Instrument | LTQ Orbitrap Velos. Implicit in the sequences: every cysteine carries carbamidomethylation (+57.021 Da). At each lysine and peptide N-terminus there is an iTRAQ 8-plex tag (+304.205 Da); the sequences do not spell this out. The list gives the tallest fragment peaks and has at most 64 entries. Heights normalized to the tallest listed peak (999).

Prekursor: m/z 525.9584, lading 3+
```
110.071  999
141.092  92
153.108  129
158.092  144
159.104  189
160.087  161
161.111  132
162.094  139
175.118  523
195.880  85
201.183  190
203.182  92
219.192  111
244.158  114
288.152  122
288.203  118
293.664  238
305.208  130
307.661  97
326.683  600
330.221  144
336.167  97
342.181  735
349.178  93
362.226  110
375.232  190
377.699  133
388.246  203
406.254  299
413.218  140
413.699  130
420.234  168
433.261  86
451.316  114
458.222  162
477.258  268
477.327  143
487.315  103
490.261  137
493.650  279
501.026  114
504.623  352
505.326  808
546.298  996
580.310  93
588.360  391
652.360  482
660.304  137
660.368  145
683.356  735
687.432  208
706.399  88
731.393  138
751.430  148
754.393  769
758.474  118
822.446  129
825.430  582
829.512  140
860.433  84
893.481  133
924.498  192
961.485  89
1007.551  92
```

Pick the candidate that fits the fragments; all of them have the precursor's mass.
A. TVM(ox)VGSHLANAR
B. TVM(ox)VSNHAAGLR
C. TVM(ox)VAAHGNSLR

TVM(ox)VAAHGNSLR, listed as C. b and y ion matches: 8 for A, 11 for B and 15 for C.

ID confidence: very strong, 99%
Peak annotations: 175.12 (y1 +R); 288.20 (y2 +L); 375.23 (y3 +S); 546.30 (y5 +GN); 683.36 (y6 +H); 342.18 (y6^2); 754.39 (y7 +A); 377.70 (y7^2); 825.43 (y8 +A); 413.22 (y8^2); 924.50 (y9 +V); 406.25 (b1 +T); 505.33 (b2 +V); 652.36 (b3 +M(ox)); 751.43 (b4 +V); 158.09 (y1-17); 487.32 (b2-18); 588.36 (b3-64); 687.43 (b4-64); 758.47 (b5-64); 829.51 (b6-64); 477.33 (a2); 504.62 (precursor-64^3); 110.07 (H immonium); 305.21 (intact tag)